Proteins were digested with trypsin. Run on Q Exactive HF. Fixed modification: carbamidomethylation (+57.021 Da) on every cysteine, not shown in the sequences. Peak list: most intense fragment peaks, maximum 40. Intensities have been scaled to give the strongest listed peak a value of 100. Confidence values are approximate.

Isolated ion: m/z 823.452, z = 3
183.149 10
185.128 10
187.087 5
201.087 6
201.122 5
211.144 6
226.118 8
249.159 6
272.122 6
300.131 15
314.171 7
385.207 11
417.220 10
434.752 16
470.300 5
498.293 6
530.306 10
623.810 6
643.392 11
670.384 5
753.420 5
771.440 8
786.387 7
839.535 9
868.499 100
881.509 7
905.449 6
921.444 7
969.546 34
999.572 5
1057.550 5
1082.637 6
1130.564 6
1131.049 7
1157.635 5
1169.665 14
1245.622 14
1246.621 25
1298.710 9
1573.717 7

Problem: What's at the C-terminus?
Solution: Residue: arginine (R).

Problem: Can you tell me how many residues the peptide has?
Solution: 24 residues long.

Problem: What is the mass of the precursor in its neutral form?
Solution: It is 2467.334 Da, since (m/z − 1.00728) × 3 gives that value.

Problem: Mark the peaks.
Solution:
868.50: y8+
969.55: y9+
434.75: y8++
1169.67: y11+
385.21: b4+
643.39: y6+
185.13: b2+
530.31: y5+
417.22: y4+
1298.71: y12+
771.44: y7+
226.12: int PQ
314.17: b3+
498.29: b5+
201.09: int AE
1082.64: y10+
272.12: int AEA
1057.55: b11+
201.12: int SL
670.38: b7+
470.30: a5+
753.42: b8-H2O+

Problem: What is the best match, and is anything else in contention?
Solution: LAEALTATASQLESLTPQLINAGR (prob. 0.99)

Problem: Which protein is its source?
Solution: Vinculin (A0A7M7QK95), residues 578 to 601 (other genes whose proteins hold it: 8).

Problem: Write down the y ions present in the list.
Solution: y4, y5, y6, y7, y8, y9, y10, y11 and y12.

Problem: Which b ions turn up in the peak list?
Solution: b2, b3, b4, b5, b7 and b11.

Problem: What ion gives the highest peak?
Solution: Peak at m/z 868.499, assigned y8+: the last 8 residues (PQLINAGR), charge 1+.